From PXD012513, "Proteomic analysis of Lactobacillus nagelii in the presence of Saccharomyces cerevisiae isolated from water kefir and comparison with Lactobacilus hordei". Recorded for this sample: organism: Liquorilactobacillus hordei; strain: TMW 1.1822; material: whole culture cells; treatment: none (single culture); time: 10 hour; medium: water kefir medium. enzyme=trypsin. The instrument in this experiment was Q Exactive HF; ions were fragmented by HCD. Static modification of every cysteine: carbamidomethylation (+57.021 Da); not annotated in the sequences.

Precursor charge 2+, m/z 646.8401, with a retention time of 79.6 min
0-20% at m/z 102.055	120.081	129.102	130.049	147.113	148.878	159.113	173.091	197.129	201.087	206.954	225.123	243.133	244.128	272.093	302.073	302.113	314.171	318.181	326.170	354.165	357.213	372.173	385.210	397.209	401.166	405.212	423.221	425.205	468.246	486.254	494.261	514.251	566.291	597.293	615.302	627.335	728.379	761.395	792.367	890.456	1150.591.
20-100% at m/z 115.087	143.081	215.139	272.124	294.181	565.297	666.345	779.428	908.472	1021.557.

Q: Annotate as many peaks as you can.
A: y1 at 147.113, y2 at 294.181, y3 at 423.221, y4 at 494.261, y5 at 565.297, y6 at 666.345, y7 at 779.428, y8 at 908.472, y9 at 1021.557, y10 at 1150.591, b2 at 143.081, b3 at 272.124, b4 at 385.210, b5 at 514.251, b6 at 627.335, b7 at 728.379, y1-H2O at 129.102, y3-H2O at 405.212, y8-H2O at 890.456, a2 at 115.087, a3 at 244.128, a4 at 357.213, a5 at 486.254, internal-TA at 173.091, internal-LT-H2O at 197.129, internal-AE at 201.087, internal-LT at 215.139, internal-EI-H2O at 225.123, internal-EI at 243.133, internal-AEI at 314.171, immonium E at 102.055, immonium F at 120.081

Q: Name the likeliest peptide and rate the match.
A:
1. AAEIELTAAEFK (confident)

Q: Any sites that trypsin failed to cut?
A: It has none.

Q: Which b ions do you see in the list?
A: b2, b3, b4, b5, b6 and b7.

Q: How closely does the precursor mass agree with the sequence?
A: m/z (calc) = 646.8403; error = -0.3 ppm.